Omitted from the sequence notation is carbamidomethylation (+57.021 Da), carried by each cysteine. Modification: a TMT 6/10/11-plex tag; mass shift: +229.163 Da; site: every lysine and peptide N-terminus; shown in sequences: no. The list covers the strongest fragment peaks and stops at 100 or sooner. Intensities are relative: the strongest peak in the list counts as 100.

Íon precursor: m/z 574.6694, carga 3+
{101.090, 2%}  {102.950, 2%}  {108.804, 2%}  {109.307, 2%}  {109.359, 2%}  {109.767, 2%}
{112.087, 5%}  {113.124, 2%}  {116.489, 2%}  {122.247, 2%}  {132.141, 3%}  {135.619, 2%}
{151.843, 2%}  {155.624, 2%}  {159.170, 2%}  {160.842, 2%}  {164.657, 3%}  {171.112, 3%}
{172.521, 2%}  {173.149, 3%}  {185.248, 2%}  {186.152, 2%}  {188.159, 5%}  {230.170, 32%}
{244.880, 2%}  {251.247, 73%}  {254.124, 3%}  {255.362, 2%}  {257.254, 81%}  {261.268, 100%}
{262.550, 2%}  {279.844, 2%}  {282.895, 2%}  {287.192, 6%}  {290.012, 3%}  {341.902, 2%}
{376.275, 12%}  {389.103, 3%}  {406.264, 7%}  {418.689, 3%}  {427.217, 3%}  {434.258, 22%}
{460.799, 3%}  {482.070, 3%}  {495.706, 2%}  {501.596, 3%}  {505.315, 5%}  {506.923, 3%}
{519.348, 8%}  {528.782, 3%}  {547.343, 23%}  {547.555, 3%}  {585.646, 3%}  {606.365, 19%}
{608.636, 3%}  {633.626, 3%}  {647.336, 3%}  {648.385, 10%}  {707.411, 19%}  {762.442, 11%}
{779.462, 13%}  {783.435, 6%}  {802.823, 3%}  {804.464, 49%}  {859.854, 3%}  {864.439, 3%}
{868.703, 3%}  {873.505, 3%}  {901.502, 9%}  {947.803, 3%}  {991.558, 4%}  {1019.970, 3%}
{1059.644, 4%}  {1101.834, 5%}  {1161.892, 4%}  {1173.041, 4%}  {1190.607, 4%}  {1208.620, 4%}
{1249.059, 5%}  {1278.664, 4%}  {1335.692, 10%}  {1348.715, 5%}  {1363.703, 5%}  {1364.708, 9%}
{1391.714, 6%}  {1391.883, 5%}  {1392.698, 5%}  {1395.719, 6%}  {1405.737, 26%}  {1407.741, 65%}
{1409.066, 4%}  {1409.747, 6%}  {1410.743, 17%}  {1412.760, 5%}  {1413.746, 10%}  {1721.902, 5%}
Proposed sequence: GFITNRPTTEK
Confidence: 0.99
Modified residues: only the fixed ones
Molecular formula: C71[13C]8H130N18[15N]2O22
Calculated mass: 1720.9878 Da
Error: -0.8 ppm
Explained intensity: 26%
Bonds covered: 9 of 10
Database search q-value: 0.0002
From protein: Tyrosine-protein kinase ephrin type A/B receptor-like domain-containing protein (MGAL_10B024072, A0A8B6FCM7)
Residues: 243-253
Protein's organism: Mytilus galloprovincialis
Order not shown by the fragments: N5-R6
Ion assignments: 112.087 = Imm-R-NH3; 230.170 = whole tag; 287.192 = b1; 376.275 = y1; 406.264 = a2; 434.258 = b2; 505.315 = y2; 519.348 = a3; 547.343 = b3; 606.365 = y3; 648.385 = b4; 707.411 = y4; 804.464 = y5; 901.502 = b6-NH3

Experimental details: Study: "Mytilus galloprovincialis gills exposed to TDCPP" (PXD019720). The analysed material came from Mytilus galloprovincialis. Experimental condition: run type: fraction series; material: gills; mixed conditions: control, solvent control (acetone) and TDCPP 10 µg/L at 7 and 28 days; extract: high pH reversed-phase peptide fraction; fraction: fraction 7. The proteins were cleaved with trypsin. What were the spectra measured on? LTQ Orbitrap Elite.